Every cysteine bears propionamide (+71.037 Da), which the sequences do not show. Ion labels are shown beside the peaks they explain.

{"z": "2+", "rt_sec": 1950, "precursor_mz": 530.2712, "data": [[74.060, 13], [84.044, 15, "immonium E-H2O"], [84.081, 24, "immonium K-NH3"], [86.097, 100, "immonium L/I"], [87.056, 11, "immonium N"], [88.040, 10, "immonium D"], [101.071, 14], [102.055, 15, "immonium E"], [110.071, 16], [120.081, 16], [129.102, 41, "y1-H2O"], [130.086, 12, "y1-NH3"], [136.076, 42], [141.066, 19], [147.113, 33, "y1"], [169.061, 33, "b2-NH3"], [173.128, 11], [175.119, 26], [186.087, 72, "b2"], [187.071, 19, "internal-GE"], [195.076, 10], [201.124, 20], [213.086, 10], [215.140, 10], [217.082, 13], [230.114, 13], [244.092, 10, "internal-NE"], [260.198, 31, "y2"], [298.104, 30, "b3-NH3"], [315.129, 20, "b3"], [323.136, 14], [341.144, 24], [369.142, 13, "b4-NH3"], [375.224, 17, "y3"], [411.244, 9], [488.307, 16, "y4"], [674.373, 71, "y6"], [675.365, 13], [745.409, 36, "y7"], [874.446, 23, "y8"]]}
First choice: ANEAGELDLK
Assignment confidence: 99%
Calculated mass: 1058.5244 Da
Mass error: +3.2 ppm
Explained intensity: 69%
Taxon: Bos taurus

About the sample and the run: Sample origin: Bos taurus. Experimental condition: strain: German Holstein; material: kidney cortex and medulla; medium: total mixed ration, 15% crude protein. The peptides come from proteins digested with trypsin. MS/MS acquired on Q Exactive HF.